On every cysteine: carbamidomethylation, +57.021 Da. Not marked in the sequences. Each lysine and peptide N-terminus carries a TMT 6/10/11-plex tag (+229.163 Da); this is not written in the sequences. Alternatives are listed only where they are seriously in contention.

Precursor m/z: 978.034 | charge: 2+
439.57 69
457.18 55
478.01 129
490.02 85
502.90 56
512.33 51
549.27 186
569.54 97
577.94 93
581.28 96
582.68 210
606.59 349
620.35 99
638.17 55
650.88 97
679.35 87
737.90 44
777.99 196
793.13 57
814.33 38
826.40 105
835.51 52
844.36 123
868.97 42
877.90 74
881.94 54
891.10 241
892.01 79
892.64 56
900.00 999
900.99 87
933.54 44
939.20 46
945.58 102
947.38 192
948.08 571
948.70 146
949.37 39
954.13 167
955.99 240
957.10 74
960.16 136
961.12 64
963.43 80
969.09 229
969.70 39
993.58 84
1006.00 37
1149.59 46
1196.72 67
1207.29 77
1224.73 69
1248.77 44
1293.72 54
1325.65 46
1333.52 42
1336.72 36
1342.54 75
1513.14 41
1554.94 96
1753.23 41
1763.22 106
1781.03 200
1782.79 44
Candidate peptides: {"GGIYSHTPVSLGRPER": "99%"}
Modified residues: only the fixed ones; Formula: C83[13C]4H140N25[15N]O25; Calculated monoisotopic mass: 1954.0587 Da; Share of listed intensity explained: 20%; Bond coverage: 6 of 15; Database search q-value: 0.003; Protein's organism: Homo sapiens; Precursor neutral mass: 1954.053 Da
Explained peaks:
ion	m/z
y11	1248.77
b4	620.35
b6 +SH	844.36
b7 +T	945.58
b13	1554.94
b13^2	777.99
b15 +PE	1781.03
b15^2	891.10
y9-17	993.58
b6-18	826.40
precursor-18^2	969.09

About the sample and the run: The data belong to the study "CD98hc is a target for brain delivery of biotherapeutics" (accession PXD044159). Biological source: Homo sapiens. For digestion, trypsin was used. MS/MS on Orbitrap Fusion, fragmentation by CID. MS2 resolution: low (0.5 m/z tolerance).